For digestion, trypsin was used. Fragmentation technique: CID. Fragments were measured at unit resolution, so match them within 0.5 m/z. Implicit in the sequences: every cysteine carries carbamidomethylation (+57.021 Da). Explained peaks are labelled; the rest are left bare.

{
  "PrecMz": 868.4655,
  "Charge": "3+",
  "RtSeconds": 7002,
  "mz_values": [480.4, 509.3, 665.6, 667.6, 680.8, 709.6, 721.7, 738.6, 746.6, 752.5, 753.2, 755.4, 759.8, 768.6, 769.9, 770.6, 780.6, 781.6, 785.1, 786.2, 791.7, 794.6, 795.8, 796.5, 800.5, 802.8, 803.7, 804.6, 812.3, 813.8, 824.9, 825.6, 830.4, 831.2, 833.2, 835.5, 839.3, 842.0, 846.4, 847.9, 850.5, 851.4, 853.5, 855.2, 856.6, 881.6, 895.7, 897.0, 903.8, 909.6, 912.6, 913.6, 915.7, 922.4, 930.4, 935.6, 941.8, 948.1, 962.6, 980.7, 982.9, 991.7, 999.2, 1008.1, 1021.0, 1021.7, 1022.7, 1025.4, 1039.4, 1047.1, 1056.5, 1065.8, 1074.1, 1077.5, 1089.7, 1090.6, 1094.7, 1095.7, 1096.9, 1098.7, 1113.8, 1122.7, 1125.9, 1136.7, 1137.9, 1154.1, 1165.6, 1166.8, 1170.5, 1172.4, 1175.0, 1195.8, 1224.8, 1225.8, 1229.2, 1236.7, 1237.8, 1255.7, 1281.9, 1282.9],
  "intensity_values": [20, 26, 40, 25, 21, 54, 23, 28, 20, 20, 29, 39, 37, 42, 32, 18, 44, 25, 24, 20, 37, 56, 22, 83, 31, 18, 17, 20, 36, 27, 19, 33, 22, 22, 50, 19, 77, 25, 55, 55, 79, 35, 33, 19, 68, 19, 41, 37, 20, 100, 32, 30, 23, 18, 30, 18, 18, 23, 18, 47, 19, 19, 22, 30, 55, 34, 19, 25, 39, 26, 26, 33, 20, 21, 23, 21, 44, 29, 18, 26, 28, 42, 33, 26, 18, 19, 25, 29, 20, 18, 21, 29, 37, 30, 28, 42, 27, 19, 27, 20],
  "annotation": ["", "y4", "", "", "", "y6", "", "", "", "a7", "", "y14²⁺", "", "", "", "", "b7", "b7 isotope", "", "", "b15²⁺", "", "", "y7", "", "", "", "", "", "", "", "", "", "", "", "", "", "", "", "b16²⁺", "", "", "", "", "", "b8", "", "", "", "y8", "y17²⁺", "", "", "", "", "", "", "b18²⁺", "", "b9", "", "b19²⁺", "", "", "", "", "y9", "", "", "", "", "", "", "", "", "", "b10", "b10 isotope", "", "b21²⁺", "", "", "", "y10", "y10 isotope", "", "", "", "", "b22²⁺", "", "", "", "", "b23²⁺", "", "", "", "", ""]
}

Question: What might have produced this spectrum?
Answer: VHVPYAITVNGTSQNILSSLTFNK, probability 99%